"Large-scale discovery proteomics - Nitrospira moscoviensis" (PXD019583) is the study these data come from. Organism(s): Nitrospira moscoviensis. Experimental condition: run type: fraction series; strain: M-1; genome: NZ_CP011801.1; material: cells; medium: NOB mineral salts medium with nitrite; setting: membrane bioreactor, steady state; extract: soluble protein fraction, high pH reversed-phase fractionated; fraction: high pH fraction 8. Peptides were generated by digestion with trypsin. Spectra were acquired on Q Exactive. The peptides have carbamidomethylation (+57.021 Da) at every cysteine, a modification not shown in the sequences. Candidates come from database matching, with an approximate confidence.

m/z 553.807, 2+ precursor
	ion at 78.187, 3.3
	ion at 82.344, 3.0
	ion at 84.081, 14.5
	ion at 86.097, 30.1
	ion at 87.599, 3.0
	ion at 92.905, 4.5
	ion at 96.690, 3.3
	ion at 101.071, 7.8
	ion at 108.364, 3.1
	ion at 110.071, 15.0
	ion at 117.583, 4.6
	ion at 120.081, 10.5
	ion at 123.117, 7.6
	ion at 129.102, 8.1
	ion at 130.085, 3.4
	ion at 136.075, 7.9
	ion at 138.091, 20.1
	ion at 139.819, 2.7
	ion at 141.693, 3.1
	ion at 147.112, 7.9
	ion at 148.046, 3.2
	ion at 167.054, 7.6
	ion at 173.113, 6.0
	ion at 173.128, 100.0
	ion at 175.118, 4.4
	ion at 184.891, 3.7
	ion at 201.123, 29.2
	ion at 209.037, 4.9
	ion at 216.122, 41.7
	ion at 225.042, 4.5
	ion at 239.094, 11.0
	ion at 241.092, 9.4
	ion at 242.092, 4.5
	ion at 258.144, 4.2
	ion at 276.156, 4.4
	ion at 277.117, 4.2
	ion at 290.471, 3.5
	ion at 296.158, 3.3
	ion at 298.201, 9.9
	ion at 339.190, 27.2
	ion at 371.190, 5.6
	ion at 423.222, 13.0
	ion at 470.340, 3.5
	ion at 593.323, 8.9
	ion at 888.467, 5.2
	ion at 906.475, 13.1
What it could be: {"TVEAIGLFEK": "99%"}
PTMs: none
Explained intensity: 49%
Fragment matches:
	ion at 78.187, 3.3 <?>
	ion at 82.344, 3.0 <?>
	ion at 84.081, 14.5 <Imm-K-NH3>
	ion at 86.097, 30.1 <Imm-L/I>
	ion at 87.599, 3.0 <?>
	ion at 92.905, 4.5 <?>
	ion at 96.690, 3.3 <?>
	ion at 101.071, 7.8 <?>
	ion at 108.364, 3.1 <?>
	ion at 110.071, 15.0 <?>
	ion at 117.583, 4.6 <?>
	ion at 120.081, 10.5 <Imm-F>
	ion at 123.117, 7.6 <?>
	ion at 129.102, 8.1 <y1-H2O>
	ion at 130.085, 3.4 <y1-NH3>
	ion at 136.075, 7.9 <?>
	ion at 138.091, 20.1 <?>
	ion at 139.819, 2.7 <?>
	ion at 141.693, 3.1 <?>
	ion at 147.112, 7.9 <y1>
	ion at 148.046, 3.2 <?>
	ion at 167.054, 7.6 <?>
	ion at 173.113, 6.0 <?>
	ion at 173.128, 100.0 <a2>
	ion at 175.118, 4.4 <?>
	ion at 184.891, 3.7 <?>
	ion at 201.123, 29.2 <b2>
	ion at 209.037, 4.9 <?>
	ion at 216.122, 41.7 <?>
	ion at 225.042, 4.5 <?>
	ion at 239.094, 11.0 <?>
	ion at 241.092, 9.4 <?>
	ion at 242.092, 4.5 <?>
	ion at 258.144, 4.2 <y2-H2O>
	ion at 276.156, 4.4 <y2>
	ion at 277.117, 4.2 <int(FE)>
	ion at 290.471, 3.5 <?>
	ion at 296.158, 3.3 <?>
	ion at 298.201, 9.9 <?>
	ion at 339.190, 27.2 <?>
	ion at 371.190, 5.6 <int(EAIG)>
	ion at 423.222, 13.0 <y3>
	ion at 470.340, 3.5 <?>
	ion at 593.323, 8.9 <y5>
	ion at 888.467, 5.2 <?>
	ion at 906.475, 13.1 <?>